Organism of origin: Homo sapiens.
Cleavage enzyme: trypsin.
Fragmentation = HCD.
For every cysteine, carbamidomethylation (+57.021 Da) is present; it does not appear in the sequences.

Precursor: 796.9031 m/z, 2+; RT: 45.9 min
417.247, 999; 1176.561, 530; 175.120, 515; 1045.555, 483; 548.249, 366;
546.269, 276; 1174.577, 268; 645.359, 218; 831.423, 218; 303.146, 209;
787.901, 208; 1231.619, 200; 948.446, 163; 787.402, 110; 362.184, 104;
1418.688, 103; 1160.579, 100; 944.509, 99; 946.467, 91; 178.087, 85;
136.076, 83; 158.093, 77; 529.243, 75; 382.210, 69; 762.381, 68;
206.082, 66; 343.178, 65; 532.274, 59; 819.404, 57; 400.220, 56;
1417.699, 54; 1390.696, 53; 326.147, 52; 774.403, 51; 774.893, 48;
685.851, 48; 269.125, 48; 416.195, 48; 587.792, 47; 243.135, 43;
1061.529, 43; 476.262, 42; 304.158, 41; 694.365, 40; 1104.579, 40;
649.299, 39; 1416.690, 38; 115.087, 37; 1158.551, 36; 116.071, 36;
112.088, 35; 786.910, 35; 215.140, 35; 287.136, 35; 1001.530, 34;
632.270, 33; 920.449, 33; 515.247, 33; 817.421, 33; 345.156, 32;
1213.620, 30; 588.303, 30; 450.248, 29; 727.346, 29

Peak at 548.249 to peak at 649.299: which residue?
They sit 101.050 apart, and that matches threonine (T) (residue mass 101.048).

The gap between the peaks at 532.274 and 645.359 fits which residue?
The difference is 113.085, which corresponds to leucine or isoleucine (L/I), residue mass 113.084.

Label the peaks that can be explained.
112.09 -> imm(R-NH3), 136.08 -> imm(Y), 158.09 -> y1-NH3+, 175.12 -> y1+, 178.09 -> a1+, 206.08 -> b1+, 215.14 -> internal-TL, 243.14 -> internal-EL, 287.14 -> y2-NH3+, 345.16 -> b2-NH3+, 362.18 -> b2+, 400.22 -> y3-NH3+, 416.20 -> b3-NH3+, 417.25 -> y3+, 515.25 -> y4-NH3+, 532.27 -> y4+, 548.25 -> b4+, 632.27 -> b5-NH3+, 645.36 -> y5+, 649.30 -> b5+, 685.85 -> y12-NH3++, 694.37 -> y12++, 762.38 -> b6+, 774.40 -> y6+, 787.90 -> p-H2O++, 819.40 -> b7+, 831.42 -> y7+, 920.45 -> a8+, 944.51 -> y8+, 948.45 -> b8+, 1045.56 -> y9+, 1061.53 -> b9+, 1158.55 -> b10-H2O+, 1160.58 -> y10+, 1176.56 -> b10+, 1213.62 -> y11-H2O+, 1231.62 -> y11+, 1390.70 -> a12+, 1418.69 -> b12+

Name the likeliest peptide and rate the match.
(+42.01)-YRADTLGELDLER - very strong, 99%